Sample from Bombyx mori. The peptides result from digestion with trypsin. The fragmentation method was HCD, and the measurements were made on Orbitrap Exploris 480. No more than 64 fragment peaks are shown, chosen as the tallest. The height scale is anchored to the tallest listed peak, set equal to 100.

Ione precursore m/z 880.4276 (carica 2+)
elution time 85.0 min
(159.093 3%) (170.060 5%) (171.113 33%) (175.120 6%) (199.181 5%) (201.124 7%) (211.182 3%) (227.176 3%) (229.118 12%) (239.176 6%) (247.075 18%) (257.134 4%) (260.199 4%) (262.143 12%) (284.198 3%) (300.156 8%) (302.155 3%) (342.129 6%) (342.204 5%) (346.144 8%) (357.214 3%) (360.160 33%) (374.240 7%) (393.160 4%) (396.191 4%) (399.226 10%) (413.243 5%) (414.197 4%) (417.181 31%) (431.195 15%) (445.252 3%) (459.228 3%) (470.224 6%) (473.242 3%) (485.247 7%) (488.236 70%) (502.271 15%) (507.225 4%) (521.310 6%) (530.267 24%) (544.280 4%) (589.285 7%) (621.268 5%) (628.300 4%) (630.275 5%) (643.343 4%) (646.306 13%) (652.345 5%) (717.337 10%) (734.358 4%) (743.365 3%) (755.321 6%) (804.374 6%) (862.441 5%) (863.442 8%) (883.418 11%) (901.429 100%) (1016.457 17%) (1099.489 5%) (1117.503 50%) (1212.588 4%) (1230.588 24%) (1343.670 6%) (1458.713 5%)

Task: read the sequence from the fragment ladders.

Precursor neutral mass is 1758.841 Da (m/z 880.4276, charge state 2+).

Series: y; read from: C-terminus; start: water plus a proton (19.018):
y2 262.143: +243.125 = a gap that may be D + K, or R + S (this step gives no order)
y4 488.236: +226.093 = a gap that may be E + P (this step gives no order)
y5 589.285: +101.049 = T
y6 646.306: +57.021 = G
y7 717.337: +71.031 = A
y8 804.374: +87.037 = S
y9 901.429: +97.055 = P
y10 1016.457: +115.028 = D
y11 1117.503: +101.046 = T
y12 1230.588: +113.085 = L/I
y13 1343.670: +113.082 = L/I
y14 1458.713: +115.043 = D
Final y -> MH+: 301.13 = an open gap

Starting from a proton (1.007), the b series reads from the N-terminus:
b2 171.113: +170.106 = a gap that may be A + V, or G + L/I (this step gives no order)
b3 302.155: +131.042 = M
b4 417.181: +115.026 = D
b5 530.267: +113.086 = L/I

What the steps support is (170.106 Da)MDLLTDPSAGT(226.093 Da)(243.125 Da); they leave the rest open. L = Leu or Ile.

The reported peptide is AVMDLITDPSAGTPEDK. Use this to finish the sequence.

170.106 = AV (calculated 170.106)
226.093 = PE (calculated 226.095)
243.125 = DK (calculated 243.122)
The whole peptide comes to 1758.835 Da, against 1758.841 measured.

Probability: 0.99
Matched peaks:
262.143 → y2
488.236 → y4
589.285 → y5
646.306 → y6
717.337 → y7
804.374 → y8
901.429 → y9
1016.457 → y10
1117.503 → y11
1230.588 → y12
1343.670 → y13
1458.713 → y14
171.113 → b2
302.155 → b3
417.181 → b4
530.267 → b5
470.224 → y4-18
628.300 → y6-18
883.418 → y9-18
1099.489 → y11-18
1212.588 → y12-18
502.271 → a5
199.181 → internal LI-28
201.124 → internal DL-28
227.176 → internal LI
229.118 → internal DL
247.075 → internal MD
342.129 → internal PED
342.204 → internal DLI
346.144 → internal VMD
360.160 → internal MDL
414.197 → internal PSAGT
459.228 → internal VMDL
473.242 → internal MDLI